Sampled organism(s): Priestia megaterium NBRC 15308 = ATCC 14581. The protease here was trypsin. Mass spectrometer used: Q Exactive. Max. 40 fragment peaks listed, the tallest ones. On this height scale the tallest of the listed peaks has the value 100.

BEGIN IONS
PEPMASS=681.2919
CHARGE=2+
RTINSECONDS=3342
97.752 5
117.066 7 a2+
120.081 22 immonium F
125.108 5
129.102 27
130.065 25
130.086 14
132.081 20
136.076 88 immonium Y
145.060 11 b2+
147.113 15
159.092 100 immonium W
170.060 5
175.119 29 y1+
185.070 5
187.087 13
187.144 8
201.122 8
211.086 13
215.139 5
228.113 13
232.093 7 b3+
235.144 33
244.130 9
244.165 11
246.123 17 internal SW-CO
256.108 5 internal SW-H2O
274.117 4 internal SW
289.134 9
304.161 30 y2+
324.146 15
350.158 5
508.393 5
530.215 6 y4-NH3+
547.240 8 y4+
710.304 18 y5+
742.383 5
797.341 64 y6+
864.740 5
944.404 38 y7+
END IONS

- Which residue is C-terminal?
  Arginine, written R.

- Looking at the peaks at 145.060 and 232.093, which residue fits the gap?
  The difference is 87.033, which corresponds to serine (S), residue mass 87.032.

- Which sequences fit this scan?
  SGSWFSYNEER (99%)

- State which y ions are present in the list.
  y1, y2, y4, y5, y6 and y7.